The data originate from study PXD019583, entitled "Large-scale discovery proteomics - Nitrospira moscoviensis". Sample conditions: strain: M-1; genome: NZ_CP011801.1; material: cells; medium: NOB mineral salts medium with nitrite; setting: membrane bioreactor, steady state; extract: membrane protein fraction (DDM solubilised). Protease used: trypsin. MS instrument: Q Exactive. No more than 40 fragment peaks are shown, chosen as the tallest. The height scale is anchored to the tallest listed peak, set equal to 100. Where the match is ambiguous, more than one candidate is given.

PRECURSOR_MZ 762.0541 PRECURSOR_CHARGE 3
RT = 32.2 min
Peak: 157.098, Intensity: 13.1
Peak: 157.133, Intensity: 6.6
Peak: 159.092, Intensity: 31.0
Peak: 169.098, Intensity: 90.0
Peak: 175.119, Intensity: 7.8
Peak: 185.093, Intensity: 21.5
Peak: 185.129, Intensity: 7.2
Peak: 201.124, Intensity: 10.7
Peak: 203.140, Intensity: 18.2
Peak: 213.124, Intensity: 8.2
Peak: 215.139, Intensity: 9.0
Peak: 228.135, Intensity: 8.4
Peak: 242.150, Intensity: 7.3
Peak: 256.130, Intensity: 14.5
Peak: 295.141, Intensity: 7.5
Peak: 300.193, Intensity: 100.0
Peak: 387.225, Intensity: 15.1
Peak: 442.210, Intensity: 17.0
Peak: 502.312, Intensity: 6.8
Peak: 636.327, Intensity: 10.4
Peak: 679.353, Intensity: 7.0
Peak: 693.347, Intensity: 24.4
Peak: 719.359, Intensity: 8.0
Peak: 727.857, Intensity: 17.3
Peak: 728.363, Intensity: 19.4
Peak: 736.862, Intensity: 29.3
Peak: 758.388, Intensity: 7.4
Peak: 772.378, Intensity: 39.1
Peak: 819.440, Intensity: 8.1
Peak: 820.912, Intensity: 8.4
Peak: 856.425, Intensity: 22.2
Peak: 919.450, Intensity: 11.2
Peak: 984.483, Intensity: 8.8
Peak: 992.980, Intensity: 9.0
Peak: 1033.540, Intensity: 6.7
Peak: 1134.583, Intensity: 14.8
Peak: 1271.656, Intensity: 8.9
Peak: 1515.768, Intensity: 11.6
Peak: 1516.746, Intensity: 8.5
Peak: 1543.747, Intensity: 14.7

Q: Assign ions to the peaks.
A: int SP-CO at 157.098, immonium W at 159.092, int AP at 169.098, int SP at 185.093, y(2)-H2O at 185.129, a(2) at 201.124, y(2) at 203.140, int IT at 215.139, int SAP at 256.130, y(3) at 300.193, y(4) at 387.225, int PAWS at 442.210, b(11)(2+) at 636.327, b(12)(2+) at 693.347, b(13)-H2O(2+) at 727.857, b(13)-H2O(2+)+i at 728.363, b(13)(2+) at 736.862, b(14)(2+) at 772.378, b(15)(2+) at 820.912, b(16)(2+) at 856.425, b(18)(2+) at 992.980, b(9) at 1033.540, b(10) at 1134.583, b(11) at 1271.656, a(14) at 1515.768, b(14) at 1543.747

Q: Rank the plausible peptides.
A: DLERITFTGTHNSAPAWSPAL (0.99)

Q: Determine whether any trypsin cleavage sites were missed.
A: Cleavage did not occur after R4; the total is 1.